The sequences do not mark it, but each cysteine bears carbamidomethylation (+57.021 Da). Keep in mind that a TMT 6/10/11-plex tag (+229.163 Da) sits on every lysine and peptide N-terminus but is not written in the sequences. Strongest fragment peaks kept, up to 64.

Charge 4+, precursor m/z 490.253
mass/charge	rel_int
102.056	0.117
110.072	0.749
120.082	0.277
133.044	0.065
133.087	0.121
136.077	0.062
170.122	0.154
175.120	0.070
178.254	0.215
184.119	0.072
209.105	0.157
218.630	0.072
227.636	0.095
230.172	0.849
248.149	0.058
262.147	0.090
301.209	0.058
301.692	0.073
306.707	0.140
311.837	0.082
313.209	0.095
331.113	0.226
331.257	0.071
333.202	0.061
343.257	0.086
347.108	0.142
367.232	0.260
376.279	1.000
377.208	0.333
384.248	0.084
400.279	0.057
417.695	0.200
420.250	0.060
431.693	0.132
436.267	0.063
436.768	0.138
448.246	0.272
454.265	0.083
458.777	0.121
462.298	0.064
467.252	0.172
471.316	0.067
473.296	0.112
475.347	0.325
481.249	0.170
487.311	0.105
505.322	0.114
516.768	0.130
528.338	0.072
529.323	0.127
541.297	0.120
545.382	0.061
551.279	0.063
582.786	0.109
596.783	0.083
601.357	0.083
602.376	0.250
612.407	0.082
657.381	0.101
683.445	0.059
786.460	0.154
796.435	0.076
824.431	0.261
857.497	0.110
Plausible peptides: {"HSSPWHACFENK": "almost certain, 98%"}
Chemical formula: C82[13C]8H130N22[15N]2O23S
Monoisotopic mass: 1956.9670 Da
Bonds covered: 8 of 11
Protein match: Uncharacterized protein (Dhaf_4665, B8FXR1)
Taxon: Desulfitobacterium hafniense
Precursor neutral mass: 1956.983 Da
Order not fixed by the main ion series: P4-W5, F9-N11
Fragment matches: 102.056: Imm-E | 110.072: Imm-H | 120.082: Imm-F | 133.044: Imm-C(cam) | 184.119: b(1)(2+) | 218.630: b(2)-H2O(2+) | 227.636: b(2)(2+) | 230.172: cleaved tag | 262.147: b(3)-H2O(2+) | 367.232: b(1) | 376.279: y(1) | 454.265: b(2) | 473.296: y(2)-NH3 | 481.249: b(6)(2+) | 516.768: b(7)(2+) | 541.297: b(3) | 596.783: b(8)(2+) | 601.357: y(3)-H2O | 796.435: a(5) | 824.431: b(5)

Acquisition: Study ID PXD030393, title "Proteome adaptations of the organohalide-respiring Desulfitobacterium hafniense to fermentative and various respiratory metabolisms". In terms of species, the sample is from Desulfitobacterium hafniense DCB-2. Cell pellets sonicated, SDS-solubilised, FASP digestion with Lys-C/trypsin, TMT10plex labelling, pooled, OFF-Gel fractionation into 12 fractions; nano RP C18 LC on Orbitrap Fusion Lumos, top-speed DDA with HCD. Sample conditions: strain: DCB-2; material: cells; extract: OFF-Gel peptide fraction; fraction: 09. Digestion protease: trypsin. The fragmentation method was HCD, and the measurements were made on Orbitrap Fusion Lumos.